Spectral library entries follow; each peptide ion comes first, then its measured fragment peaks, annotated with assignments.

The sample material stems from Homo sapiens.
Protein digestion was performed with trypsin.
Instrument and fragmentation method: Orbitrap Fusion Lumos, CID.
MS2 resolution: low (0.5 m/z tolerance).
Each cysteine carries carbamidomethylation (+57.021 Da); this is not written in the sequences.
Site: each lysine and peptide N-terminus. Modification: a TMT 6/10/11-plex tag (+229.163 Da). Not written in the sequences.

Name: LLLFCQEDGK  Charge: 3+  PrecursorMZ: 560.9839
[548.38:999](y3) [716.52:868](b4)
[433.36:721](y2) [549.38:513]
[569.44:499](b3) [876.57:431](b5)
[438.68:371](b5^2) [624.81:352](b8^2)
[677.32:335](y4) [551.83:332]
[567.34:290](b7^2) [502.71:257](b6^2)
[376.30:257](y1) [554.93:253]
[483.37:241](y6^2) [1004.53:210](b6)
[474.43:209](y6-18^2) [533.31:200]
[530.32:179](y3-18) [403.31:173](y5^2)
[358.85:172] [680.31:167]
[367.29:165] [543.12:158]
[394.30:153](y5-18^2) [496.39:145]
[653.31:138](b9^2) [511.44:136]
[717.48:124](b4 M+1) [546.65:120]
[457.38:119] [547.44:107]
[289.09:96] [436.16:93]
[456.36:91](b2) [659.31:90](y4-18)
[393.30:84] [805.44:82](y5)
[418.18:82] [678.23:79](y4 M+1)
[258.12:73] [528.86:73]
[490.24:73] [539.07:71]
[525.18:69] [517.49:68]
[377.10:66](y1 M+1) [877.47:66](b5 M+1)
[787.41:61](y5-18) [686.20:61]
[568.38:59] [439.56:59]
[878.26:58] [432.40:57]
[321.08:56] [527.80:56]
[874.57:56] [313.22:55]
[793.26:54] [540.30:54]
[535.07:54] [504.24:54]
[875.80:52] [613.13:52]
Probability: 99%

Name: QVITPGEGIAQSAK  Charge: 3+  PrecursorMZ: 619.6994
[598.60:999](b10^2) [732.71:871](b13-18^2)
[706.48:831] [447.35:724](y2)
[705.87:696](b12^2) [376.26:582](y1)
[662.55:439](b11^2 or y4) [697.12:434](b12-18^2)
[562.75:404](b9^2) [534.32:372](y3)
[608.00:296] [563.36:290]
[671.43:273](b4) [733.48:263](y5)
[613.84:210](precursor-18^3) [741.63:175](b13^2 or y13-18^2)
[570.41:169](b3) [594.02:150](y10^2)
[653.35:140](b4-18 or b11-18^2) [672.49:138](b4 M+1)
[358.33:134](b1 or y1-18) [506.12:118](b8^2)
[1011.62:117](b8) [448.34:112](y2 M+1)
[611.73:109] [734.40:106](y5 M+1)
[1012.66:102] [549.04:102]
[377.25:100](y1 M+1) [644.42:98](y11^2 or y4-18)
[1124.61:90](b9) [610.88:81]
[584.52:79] [535.37:78](y3 M+1)
[645.42:72] [654.28:71]
[663.55:71] [1125.67:68](b9 M+1)
[688.18:65] [367.41:58](y5^2)
[754.34:57] [587.73:57]
[571.40:56](b3 M+1) [506.85:56]
[322.72:53] [954.64:52](b7)
[1195.75:52](b10) [715.40:50](y5-18)
[697.87:49] [716.45:48]
[516.39:45](y3-18) [555.24:44]
[707.36:41] [755.38:40]
[602.28:40] [955.54:39](b7 M+1)
[1196.77:38](b10 M+1) [472.42:37]
[698.56:37] [577.22:36]
[589.18:33] [536.43:32]
[593.14:32] [603.40:31]
Probability: 99%